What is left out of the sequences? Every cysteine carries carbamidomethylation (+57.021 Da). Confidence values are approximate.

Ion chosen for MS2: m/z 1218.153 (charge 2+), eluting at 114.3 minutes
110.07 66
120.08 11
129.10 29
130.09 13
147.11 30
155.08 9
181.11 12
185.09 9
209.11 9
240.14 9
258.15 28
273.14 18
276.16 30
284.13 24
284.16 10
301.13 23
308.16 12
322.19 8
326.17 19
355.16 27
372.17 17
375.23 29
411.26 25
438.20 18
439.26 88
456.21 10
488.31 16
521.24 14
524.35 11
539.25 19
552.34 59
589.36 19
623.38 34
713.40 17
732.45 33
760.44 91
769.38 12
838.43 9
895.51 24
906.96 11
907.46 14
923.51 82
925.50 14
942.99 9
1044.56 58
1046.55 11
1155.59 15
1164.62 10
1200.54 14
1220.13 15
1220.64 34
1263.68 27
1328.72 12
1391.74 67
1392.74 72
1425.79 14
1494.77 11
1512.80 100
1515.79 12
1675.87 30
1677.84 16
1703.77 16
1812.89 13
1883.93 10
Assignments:
  110.07 Imm-H
  129.10 y1-H2O
  130.09 y1-NH3
  147.11 y1
  155.08 internal PG
  181.11 internal AH-CO
  185.09 a2
  209.11 internal AH
  258.15 y2-H2O
  273.14 internal HY-CO
  276.16 y2
  284.13 internal PGE
  301.13 internal HY
  308.16 b3-H2O
  322.19 internal IAH
  326.17 b3
  355.16 internal PGEA
  372.17 internal AHY
  375.23 y3
  411.26 a4
  439.26 b4
  456.21 internal PGEAT
  488.31 y4
  524.35 a5
  552.34 b5
  589.36 y5
  623.38 b6
  732.45 a7
  760.44 b7
  838.43 y16++
  895.51 a8
  906.96 y17++
  907.46 y17++ isotope
  923.51 b8
  1044.56 y10
  1046.55 y20-H2O++
  1155.59 y11-NH3
  1164.62 b11
  1263.68 b12
  1328.72 y13
  1391.74 b13
  1392.74 b13 isotope
  1494.77 y15-H2O
  1512.80 y15
  1675.87 y16
Match: (pyro)-QTILIAHYPSGVQPGEATTLVEK
Estimated probability: 0.99
Modified residues: cyclisation to pyroglutamate on the N-terminus | Bonds covered: 15 of 22 | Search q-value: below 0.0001 | Species: Candida albicans

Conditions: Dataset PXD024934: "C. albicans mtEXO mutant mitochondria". The sample was sourced from Candida albicans. Recorded for this sample: material: isolated mitochondria; extract: FASP trypsin digest. The digesting enzyme was trypsin. MS/MS on LTQ Orbitrap Elite, fragmentation by HCD.